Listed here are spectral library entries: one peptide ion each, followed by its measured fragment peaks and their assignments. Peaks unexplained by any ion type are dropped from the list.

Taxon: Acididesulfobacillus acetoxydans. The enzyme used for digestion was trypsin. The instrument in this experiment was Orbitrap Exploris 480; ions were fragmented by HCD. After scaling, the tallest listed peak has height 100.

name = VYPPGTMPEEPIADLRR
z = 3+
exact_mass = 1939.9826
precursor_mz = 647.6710
|mz|Abundance|annotation|
|-----|-----|-----|
|102.0558|1.5|imm(E)|
|136.0765|11.7|imm(Y)|
|175.1198|8.5|y1|
|222.6565|7.2|y3^2|
|235.1454|9.6|a2|
|252.1356|1.6|int. PPG|
|256.1299|2.1|int. PGT|
|263.1397|5.7|b2|
|412.2458|1.3|y7-NH3^2|
|420.7592|6.0|y7^2|
|444.3042|3.8|y3|
|484.2254|3.4|int. PPGTM|
|485.2834|2.5|y8^2|
|527.9435|19.1|y14^3|
|560.2936|100.0|y15^3|
|598.3281|15.5|y10^2|
|663.8517|2.4|y11^2|
|733.8831|1.6|y13-H2O^2|
|742.8842|13.5|y13^2|
|782.4068|2.0|y14-H2O^2|
|782.8970|2.6|y14-NH3^2|
|791.4111|38.6|y14^2|
|830.9260|3.7|y15-H2O^2|
|839.9391|18.6|y15^2|
|875.4416|1.3|b16-NH3^2|
|1178.6122|1.3|y10-NH3|
|1195.6539|1.6|y10|
Chance of being right: 99%